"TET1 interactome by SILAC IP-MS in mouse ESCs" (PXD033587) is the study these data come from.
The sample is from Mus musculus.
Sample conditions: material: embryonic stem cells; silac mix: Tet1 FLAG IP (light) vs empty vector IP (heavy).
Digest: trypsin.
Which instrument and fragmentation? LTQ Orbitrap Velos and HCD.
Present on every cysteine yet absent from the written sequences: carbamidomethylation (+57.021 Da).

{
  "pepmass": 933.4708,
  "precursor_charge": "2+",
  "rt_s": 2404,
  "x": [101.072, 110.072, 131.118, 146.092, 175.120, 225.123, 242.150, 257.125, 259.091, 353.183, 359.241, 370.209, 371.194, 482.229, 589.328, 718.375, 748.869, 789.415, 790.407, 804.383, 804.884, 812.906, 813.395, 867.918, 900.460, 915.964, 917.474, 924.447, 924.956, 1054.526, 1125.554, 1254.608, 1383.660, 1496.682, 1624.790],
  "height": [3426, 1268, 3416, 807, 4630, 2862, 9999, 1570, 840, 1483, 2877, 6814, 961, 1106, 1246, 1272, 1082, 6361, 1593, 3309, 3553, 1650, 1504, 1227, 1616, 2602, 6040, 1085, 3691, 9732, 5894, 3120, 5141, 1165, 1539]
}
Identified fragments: 175.12 is y1 +R | 359.24 is y3 +AL | 589.33 is y5 +TE | 718.38 is y6 +E | 789.42 is y7 +A | 917.47 is y8 +Q | 1054.53 is y9 +H | 1125.55 is y10 +A | 1254.61 is y11 +E | 1383.66 is y12 +E | 748.87 is y13++ +L | 1624.79 is y14 +Q | 812.91 is y14++ | 242.15 is b2 +IQ | 370.21 is b3 +Q | 804.38 is y14-NH3++ | 867.92 is y15-H2O++ | 225.12 is b2-NH3 | 353.18 is b3-NH3 | 924.96 is parent-NH3++ | 257.13 is internal QQ | 259.09 is internal EE | 371.19 is internal QLE | 101.07 is immonium Q | 110.07 is immonium H | 804.88 is y14-NH3++ M+1
Top hit: IQQLEEAHQAETEALR
Confidence: 99%
Could also be: none in contention
Mods: none | Calculated mass: 1864.9279 Da | Precursor mass error: -0.5 ppm | Explained intensity: 86% | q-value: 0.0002 | Source protein: Nuclear mitotic apparatus protein 1 (Numa1, E9Q7G0) | Residues: 765-780 | Protein's organism: Mus musculus